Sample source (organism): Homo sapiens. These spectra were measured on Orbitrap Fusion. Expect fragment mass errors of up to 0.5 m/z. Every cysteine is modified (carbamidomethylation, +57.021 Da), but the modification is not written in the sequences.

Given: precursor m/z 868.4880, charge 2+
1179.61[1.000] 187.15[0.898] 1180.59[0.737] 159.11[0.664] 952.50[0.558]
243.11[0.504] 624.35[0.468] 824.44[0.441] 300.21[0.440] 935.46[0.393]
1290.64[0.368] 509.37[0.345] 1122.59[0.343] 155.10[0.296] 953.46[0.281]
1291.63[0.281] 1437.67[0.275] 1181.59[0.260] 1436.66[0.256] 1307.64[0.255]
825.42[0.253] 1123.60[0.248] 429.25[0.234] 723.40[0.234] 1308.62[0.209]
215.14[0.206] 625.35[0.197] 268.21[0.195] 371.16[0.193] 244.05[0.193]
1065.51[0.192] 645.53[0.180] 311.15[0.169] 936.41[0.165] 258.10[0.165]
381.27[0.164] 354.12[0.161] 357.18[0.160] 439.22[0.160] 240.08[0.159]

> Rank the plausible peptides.
SVIEQGGIQTVDQLIK(+8)
Conf.: 99%
Also possible: none close

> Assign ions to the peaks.
155.10 -> y1+ | 268.21 -> y2+ | 381.27 -> y3+ | 509.37 -> y4+ | 624.35 -> y5+ | 723.40 -> y6+ | 824.44 -> y7+ | 952.50 -> y8+ | 1065.51 -> y9+ | 1122.59 -> y10+ | 1179.61 -> y11+ | 1307.64 -> y12+ | 1436.66 -> y13+ | 187.15 -> b2+ | 300.21 -> b3+ | 429.25 -> b4+ | 935.46 -> y8-NH3+ | 1290.64 -> y12-NH3+ | 645.53 -> y12-H2O++ | 159.11 -> a2+ | 625.35 -> y5+ isotope | 825.42 -> y7+ isotope | 936.41 -> y8-NH3+ isotope | 953.46 -> y8+ isotope | 1123.60 -> y10+ isotope | 1180.59 -> y11+ isotope | 1291.63 -> y12-NH3+ isotope | 1308.62 -> y12+ isotope | 1437.67 -> y13+ isotope

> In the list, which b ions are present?
b2, b3 and b4.

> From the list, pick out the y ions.
y1, y2, y3, y4, y5, y6, y7, y8, y9, y10, y11, y12 and y13.